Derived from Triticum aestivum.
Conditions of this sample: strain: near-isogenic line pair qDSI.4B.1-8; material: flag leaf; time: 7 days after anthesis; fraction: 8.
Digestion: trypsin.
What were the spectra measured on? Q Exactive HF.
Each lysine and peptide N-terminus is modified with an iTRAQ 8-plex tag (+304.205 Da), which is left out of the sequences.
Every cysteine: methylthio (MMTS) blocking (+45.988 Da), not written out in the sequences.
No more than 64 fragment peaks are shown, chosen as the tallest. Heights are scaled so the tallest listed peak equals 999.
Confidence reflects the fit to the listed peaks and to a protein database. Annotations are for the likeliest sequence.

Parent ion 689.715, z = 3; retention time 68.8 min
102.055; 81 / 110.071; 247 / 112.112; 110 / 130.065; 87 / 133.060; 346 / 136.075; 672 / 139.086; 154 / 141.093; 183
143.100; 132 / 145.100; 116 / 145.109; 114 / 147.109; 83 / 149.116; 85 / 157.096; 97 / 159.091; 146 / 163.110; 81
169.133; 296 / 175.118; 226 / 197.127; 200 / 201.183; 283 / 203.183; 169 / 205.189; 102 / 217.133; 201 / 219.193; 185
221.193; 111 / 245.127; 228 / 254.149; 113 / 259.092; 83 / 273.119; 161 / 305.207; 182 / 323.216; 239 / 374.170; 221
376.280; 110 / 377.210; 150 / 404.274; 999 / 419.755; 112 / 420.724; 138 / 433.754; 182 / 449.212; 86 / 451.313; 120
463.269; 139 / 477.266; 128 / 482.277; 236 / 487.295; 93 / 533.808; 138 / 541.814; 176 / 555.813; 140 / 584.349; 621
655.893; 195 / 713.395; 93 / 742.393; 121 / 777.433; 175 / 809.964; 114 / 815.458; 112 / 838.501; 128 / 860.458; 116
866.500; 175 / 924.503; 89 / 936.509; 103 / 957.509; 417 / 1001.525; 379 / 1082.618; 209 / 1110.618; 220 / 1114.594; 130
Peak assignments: 136.075 (immonium Y), 584.349 (y6), 957.509 (y9), 482.277 (b5++), 175.118 (y1), 374.170 (internal PFE), 1110.618 (b6), 1082.618 (a6), 433.754 (b4++), 866.500 (b4), 377.210 (b3++), 555.813 (b6++), 838.501 (a4), 742.393 (b9++), 860.458 (y8), 254.149 (internal PVG), 487.295 (y5), 713.395 (y7), 102.055 (immonium E)
What it could be:
1. YRELPFPFEPVGVGR 0.99
PTMs: only the fixed ones
Calculated mass: 2066.1256 Da
Share of listed intensity explained: 35%
Observed mass: 2066.123 Da
Order not shown by the fragments: Y1-E3, V11-G14